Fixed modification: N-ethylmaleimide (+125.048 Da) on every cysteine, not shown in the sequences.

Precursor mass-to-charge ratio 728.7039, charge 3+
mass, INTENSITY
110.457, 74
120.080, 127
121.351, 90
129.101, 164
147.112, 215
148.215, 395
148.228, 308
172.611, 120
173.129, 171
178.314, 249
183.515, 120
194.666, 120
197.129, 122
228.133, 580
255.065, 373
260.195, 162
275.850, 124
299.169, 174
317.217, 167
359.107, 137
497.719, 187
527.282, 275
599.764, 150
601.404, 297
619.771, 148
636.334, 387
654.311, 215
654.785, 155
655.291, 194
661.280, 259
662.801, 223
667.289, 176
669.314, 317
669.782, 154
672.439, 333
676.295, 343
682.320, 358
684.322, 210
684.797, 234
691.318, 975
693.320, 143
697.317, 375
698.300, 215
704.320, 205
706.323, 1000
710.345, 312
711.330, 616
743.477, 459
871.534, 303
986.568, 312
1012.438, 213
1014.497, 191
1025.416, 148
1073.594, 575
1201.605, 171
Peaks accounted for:
y5	601.40
y6 +A	672.44
y7 +A	743.48
y9 +GA	871.53
y10 +D	986.57
y11 +S	1073.59
b11	1012.44
b11-H2O^2	497.72
Call: TGSTHAGNASQVSDGAAAVLLTR - 90%
Error: -1.5 ppm; Share of listed intensity explained: 18%; Cleavages seen: 7 of 22; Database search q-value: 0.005; Precursor neutral mass: 2183.090 Da; Order not fixed by the main ion series: T1-Q11, G15-A16, V19-R23

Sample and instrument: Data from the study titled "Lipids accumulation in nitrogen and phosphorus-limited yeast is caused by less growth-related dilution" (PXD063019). The study's record names Yarrowia lipolytica and Rhodotorula toruloides. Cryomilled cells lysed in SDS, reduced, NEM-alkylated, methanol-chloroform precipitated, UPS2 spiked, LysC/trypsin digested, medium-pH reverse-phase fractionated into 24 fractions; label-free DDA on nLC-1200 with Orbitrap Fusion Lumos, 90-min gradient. Experimental condition: strain: IFO0880; material: cells; method: label-free data-dependent acquisition, Orbitrap Fusion Lumos. The protease here was trypsin. The experiment used HCD for fragmentation.